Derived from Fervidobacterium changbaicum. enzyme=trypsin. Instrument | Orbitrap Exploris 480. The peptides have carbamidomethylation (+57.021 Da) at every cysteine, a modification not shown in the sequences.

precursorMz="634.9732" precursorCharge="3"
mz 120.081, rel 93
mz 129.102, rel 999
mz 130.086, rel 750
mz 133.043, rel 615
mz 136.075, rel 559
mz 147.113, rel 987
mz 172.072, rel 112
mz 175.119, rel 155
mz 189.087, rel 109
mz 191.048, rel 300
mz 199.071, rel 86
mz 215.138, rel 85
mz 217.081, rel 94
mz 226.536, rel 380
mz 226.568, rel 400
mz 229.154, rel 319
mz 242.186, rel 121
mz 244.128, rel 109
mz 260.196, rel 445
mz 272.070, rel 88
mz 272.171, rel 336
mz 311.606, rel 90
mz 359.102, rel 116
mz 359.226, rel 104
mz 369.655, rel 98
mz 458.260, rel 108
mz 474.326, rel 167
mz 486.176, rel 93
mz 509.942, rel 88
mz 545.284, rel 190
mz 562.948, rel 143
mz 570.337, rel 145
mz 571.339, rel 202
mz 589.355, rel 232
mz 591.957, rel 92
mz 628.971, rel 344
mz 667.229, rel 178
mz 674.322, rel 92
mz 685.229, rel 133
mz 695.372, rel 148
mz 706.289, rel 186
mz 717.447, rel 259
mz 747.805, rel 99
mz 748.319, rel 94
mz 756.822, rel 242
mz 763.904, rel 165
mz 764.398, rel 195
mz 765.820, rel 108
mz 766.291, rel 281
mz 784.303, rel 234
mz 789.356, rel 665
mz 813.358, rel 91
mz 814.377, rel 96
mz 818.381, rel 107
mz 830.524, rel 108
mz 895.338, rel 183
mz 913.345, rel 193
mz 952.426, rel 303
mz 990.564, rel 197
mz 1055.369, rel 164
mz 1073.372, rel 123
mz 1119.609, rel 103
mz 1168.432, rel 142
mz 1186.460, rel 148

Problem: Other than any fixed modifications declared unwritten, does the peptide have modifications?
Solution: No, there is none to report.

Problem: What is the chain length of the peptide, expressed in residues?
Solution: A total of 16 residues.

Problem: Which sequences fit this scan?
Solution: ESCHGNVECIKDTILK
Chance of being right: 0.99

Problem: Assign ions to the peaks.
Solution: 147.11 -> y1, 260.20 -> y2, 474.33 -> y4, 589.36 -> y5, 717.45 -> y6, 359.23 -> y6++, 830.52 -> y7, 990.56 -> y8, 1119.61 -> y9, 695.37 -> y12++, 763.90 -> y13++, 562.95 -> y14+++, 591.96 -> y15+++, 217.08 -> b2, 685.23 -> b6, 784.30 -> b7, 913.35 -> b8, 1073.37 -> b9, 1186.46 -> b10, 765.82 -> b13++, 129.10 -> y1-H2O, 130.09 -> y1-NH3, 242.19 -> y2-H2O, 229.15 -> y4-NH3++, 571.34 -> y5-H2O, 199.07 -> b2-H2O, 359.10 -> b3-H2O, 667.23 -> b6-H2O, 766.29 -> b7-H2O, 895.34 -> b8-H2O, 1055.37 -> b9-H2O, 1168.43 -> b10-H2O, 706.29 -> b12-H2O++, 756.82 -> b13-H2O++, 813.36 -> b14-H2O++, 189.09 -> a2, 628.97 -> precursor-H2O+++, 172.07 -> GN internal, 215.14 -> TI internal, 244.13 -> KD internal, 458.26 -> IKDT internal, 133.04 -> immonium C(cam)